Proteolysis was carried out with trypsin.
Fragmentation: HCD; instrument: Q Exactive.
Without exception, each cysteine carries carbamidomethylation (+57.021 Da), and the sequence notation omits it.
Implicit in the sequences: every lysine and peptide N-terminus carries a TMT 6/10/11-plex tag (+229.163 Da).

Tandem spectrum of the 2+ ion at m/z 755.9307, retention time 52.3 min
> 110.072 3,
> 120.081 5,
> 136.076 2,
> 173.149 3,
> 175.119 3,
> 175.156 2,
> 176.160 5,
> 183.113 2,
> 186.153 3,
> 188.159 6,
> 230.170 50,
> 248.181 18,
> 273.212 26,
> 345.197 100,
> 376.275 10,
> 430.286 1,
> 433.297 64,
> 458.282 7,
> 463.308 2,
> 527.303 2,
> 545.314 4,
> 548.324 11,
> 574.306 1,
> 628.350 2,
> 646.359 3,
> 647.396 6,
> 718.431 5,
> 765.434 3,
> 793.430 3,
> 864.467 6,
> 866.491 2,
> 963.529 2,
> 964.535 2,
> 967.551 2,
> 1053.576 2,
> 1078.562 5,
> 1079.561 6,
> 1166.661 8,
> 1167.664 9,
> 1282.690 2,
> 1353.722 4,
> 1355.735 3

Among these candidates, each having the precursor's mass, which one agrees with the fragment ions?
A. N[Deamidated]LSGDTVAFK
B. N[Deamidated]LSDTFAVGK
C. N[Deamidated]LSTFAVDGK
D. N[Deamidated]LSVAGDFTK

It's C: N[Deamidated]LSTFAVDGK. Match counts for b and y ions: 7 for A, 9 for B, 15 for C and 7 for D.

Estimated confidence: high
Annotation: 120.08 -> F immonium; 230.17 -> tag ion; 345.20 -> b1; 376.28 -> y1; 430.29 -> a2; 433.30 -> y2; 458.28 -> b2; 545.31 -> b3; 548.32 -> y3; 628.35 -> b4-H2O; 646.36 -> b4; 647.40 -> y4; 718.43 -> y5; 765.43 -> a5; 793.43 -> b5; 864.47 -> b6; 963.53 -> b7; 1053.58 -> y8; 1078.56 -> b8; 1079.56 -> b8+i; 1166.66 -> y9; 1167.66 -> y9+i